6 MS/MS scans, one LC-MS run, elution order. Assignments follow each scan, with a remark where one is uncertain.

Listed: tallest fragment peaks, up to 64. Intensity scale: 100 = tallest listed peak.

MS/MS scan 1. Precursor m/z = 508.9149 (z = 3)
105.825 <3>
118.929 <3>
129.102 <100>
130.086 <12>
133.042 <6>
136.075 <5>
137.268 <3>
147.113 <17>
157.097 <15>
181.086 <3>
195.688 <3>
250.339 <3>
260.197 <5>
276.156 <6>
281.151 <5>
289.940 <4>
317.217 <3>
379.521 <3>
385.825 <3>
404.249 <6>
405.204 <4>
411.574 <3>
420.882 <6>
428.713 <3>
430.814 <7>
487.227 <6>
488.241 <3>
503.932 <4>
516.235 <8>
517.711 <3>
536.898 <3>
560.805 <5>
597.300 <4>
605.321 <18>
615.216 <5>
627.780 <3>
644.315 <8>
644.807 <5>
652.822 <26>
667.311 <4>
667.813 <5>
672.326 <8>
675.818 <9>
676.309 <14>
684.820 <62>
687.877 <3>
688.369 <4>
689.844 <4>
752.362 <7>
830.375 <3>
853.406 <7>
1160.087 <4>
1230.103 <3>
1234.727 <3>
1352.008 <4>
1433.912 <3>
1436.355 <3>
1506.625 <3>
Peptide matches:
#1 GVC(cam)RAQTM(ox)SNSGIK, 0.99
Molecular formula: C59H105N21O22S2
Neutral mass: 1523.723 Da
Order not fixed by the main ion series: G1-V2, C3-Q6, S9-N10
Peak identities:
y1+: 147.113
y2+: 260.197
y3+: 317.217
y4+: 404.249
y6+: 605.321
y7+: 752.362
y8+: 853.406
y12++: 684.820
b2+: 157.097
b6+: 672.326
y1-NH3+: 130.086
y12-CH4SO++: 652.822
y12-H2O++: 675.818
y12-NH3++: 676.309
a2+: 129.102
C(cam)RAQ internal: 516.235
imm(C(cam)): 133.042

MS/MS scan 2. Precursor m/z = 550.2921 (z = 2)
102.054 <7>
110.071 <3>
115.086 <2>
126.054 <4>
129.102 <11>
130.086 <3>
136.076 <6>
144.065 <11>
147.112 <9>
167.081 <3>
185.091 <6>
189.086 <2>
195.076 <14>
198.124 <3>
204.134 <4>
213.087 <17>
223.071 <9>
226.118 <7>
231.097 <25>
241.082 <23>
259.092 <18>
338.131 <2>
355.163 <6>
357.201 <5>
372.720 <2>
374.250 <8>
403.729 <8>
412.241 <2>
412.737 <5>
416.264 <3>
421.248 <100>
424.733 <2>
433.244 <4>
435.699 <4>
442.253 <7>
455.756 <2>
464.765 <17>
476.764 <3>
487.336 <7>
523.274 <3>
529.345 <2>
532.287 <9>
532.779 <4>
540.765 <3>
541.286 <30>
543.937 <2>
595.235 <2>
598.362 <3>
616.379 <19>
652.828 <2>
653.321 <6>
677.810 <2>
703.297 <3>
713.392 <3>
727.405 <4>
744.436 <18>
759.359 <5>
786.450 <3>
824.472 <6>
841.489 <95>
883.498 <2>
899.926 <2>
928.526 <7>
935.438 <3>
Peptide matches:
#1 (ac)-ESPQEIARK, 0.99
Molecular formula: C46H78N14O17
Neutral mass: 1098.570 Da
Order not fixed by the main ion series: A7-R8
Peak identities:
y1+: 147.112
y3+: 374.250
y4+: 487.336
y5+: 616.379
y6+: 744.436
y6++: 372.720
y7+: 841.489
y7++: 421.248
y8+: 928.526
y8++: 464.765
b2+: 259.092
y1-H2O+: 129.102
y1-NH3+: 130.086
y5-H2O+: 598.362
y6-NH3+: 727.405
y7-H2O++: 412.241
y7-NH3++: 412.737
y8-H2O++: 455.756
b2-H2O+: 241.082
b3-H2O+: 338.131
b5-H2O+: 595.235
a1+: 144.065
a2+: 231.097
precursor-H2O++: 541.286
SP-H2O internal: 167.081
SP internal: 185.091
PQ-CO internal: 198.124
PQ internal: 226.118
PQE internal: 355.163
imm(E): 102.054

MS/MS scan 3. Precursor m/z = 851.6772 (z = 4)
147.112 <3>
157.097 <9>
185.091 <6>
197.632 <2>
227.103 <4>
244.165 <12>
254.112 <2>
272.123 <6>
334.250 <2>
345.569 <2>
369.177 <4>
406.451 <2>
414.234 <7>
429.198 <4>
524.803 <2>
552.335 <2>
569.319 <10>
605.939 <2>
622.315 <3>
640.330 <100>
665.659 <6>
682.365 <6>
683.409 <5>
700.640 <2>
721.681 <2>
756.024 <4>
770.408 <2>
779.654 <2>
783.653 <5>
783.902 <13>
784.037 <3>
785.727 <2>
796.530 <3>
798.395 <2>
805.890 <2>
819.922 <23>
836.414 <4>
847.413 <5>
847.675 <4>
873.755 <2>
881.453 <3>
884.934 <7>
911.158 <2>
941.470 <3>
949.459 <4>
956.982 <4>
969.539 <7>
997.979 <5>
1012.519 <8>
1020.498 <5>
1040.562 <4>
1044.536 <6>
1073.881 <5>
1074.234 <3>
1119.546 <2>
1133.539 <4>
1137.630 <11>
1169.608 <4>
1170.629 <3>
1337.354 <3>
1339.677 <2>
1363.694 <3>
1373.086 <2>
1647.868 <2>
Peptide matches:
#1 SPSPPDGSPAATPEIRVNHEPEPAGGATPGATLPK selected as M+1, 0.90
Molecular formula: C147H232N42O51
Neutral mass: 3402.680 Da (M+1 peak)
Order not fixed by the main ion series: S1-P2, P5-D6, G7-S8, P9-T12, P13-E20, P21-E22, G25-A27, P29-L33
Peak identities:
y1+: 147.112
y2+: 244.165
y7+: 683.409
y11+: 969.539
y12+: 1040.562
y13+: 1137.630
y13++: 569.319
y15++: 682.365
y23++: 1169.608
y27++: 1339.677
y29+++: 941.470
y32+++: 1044.536
y32++++: 783.653
b2+: 185.091
b3+: 272.123
b4+: 369.177
b20++: 1020.498
b22++: 1133.539
b22+++: 756.024
b27+++: 873.755
b3-H2O+: 254.112
a2+: 157.097
y32++++ isotope: 783.902

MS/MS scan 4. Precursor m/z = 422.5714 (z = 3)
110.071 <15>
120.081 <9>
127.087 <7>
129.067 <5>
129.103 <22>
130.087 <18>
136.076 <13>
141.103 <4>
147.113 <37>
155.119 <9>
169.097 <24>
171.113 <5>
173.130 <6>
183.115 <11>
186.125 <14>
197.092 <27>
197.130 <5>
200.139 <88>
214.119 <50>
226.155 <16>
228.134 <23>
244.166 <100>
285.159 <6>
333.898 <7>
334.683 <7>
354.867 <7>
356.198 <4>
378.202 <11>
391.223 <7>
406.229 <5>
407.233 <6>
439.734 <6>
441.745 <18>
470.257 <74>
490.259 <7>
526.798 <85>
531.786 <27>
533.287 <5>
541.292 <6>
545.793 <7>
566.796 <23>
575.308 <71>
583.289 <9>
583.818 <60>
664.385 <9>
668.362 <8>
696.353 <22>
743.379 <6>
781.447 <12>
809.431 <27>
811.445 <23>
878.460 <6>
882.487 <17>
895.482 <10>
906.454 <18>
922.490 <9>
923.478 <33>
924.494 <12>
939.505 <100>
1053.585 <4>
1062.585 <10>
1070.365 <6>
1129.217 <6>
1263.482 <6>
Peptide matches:
#1 VNLGAFRTYPK, 0.99
Molecular formula: C59H92N16O15
Neutral mass: 1264.692 Da
Order not fixed by the main ion series: R7-T8
Peak identities:
y1+: 147.113
y2+: 244.166
y3+: 407.233
y5+: 664.385
y6+: 811.445
y6++: 406.229
y7+: 882.487
y7++: 441.745
y8+: 939.505
y8++: 470.257
y9++: 526.798
y10++: 583.818
b2+: 214.119
y1-H2O+: 129.103
y1-NH3+: 130.087
y2-H2O+: 226.155
y10-NH3++: 575.308
b2-NH3+: 197.092
a2+: 186.125
GA internal: 129.067
LG internal: 171.113
NL-CO internal: 200.139
NL internal: 228.134
imm(F): 120.081
imm(Y): 136.076

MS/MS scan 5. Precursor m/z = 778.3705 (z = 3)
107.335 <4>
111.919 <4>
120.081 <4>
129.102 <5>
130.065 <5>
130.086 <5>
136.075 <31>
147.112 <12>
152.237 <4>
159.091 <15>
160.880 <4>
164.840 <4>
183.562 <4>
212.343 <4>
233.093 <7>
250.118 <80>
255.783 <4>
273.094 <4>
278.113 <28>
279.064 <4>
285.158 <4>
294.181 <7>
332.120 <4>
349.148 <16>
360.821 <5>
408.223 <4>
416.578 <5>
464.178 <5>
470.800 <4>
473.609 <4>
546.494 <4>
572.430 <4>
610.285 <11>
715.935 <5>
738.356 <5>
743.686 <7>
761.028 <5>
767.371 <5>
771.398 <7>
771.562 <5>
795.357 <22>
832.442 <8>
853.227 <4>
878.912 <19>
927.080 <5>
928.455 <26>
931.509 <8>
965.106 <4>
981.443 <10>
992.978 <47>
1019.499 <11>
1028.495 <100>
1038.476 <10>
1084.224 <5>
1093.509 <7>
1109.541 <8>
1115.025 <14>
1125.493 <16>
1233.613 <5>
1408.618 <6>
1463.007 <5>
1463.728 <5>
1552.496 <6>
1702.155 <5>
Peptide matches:
#1 NYAEVGRVGYVSGWGQSDNFK, 0.99
Molecular formula: C104H149N29O33
Neutral mass: 2332.090 Da
Order not fixed by the main ion series: N1-Y2, G6-Y10, G15-Q16, S17-D18
Peak identities:
y1+: 147.112
y2+: 294.181
y3+: 408.223
y5+: 610.285
y7+: 795.357
y8+: 981.443
y9+: 1038.476
y10+: 1125.493
y16++: 878.912
y17++: 928.455
y18++: 992.978
y19++: 1028.495
b2+: 278.113
b3+: 349.148
b10+: 1109.541
y1-H2O+: 129.102
y1-NH3+: 130.086
y19-H2O++: 1019.499
b3-NH3+: 332.120
a2+: 250.118
SDNF internal: 464.178
imm(F): 120.081
imm(Y): 136.075
imm(W): 159.091

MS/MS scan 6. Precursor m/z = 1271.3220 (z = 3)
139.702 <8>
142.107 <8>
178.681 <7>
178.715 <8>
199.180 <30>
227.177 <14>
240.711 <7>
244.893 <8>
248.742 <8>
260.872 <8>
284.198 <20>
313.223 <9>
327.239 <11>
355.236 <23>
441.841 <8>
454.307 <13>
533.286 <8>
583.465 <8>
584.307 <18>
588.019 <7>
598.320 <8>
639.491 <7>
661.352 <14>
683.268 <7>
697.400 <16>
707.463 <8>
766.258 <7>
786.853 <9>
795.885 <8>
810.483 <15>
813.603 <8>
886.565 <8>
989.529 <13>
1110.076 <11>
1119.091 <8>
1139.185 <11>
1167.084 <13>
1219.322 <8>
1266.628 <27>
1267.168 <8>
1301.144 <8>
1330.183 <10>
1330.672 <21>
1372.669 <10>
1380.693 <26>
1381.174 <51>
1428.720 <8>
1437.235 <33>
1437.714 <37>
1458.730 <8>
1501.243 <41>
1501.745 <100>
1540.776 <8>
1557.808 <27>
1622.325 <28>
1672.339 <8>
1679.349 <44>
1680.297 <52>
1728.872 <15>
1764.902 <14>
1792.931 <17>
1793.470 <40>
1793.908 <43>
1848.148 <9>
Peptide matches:
#1 IIGAVDQIQLTQAQLEERQAEMEGAVQSIQGELSK selected as M+1, 0.75
#2 IIGAVDQIQLTQAQLEERQ(deam)AEMEGAVQSIQGELSK, 0.15
Neutral mass: 3810.944 Da (M+1 peak)
Peak identities, assuming the first:
y5+: 533.286
y6+: 661.352
y9+: 989.529
y24++: 1330.183
y25++: 1380.693
y26++: 1437.235
y27++: 1501.243
y28++: 1557.808
y30++: 1679.349
y31++: 1728.872
y33++: 1792.931
b2+: 227.177
b3+: 284.198
b4+: 355.236
b5+: 454.307
b7+: 697.400
b8+: 810.483
y14-H2O+: 1458.730
y26-NH3++: 1428.720
a2+: 199.180
y27++ isotope: 1501.745

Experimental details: Source species: Homo sapiens. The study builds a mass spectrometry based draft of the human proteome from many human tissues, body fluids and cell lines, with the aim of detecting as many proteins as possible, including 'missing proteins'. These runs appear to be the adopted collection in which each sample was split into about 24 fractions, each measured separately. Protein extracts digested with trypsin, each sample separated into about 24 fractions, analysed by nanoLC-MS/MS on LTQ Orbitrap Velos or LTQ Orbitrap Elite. Proteolysis was carried out with trypsin. Fragmentation type: HCD.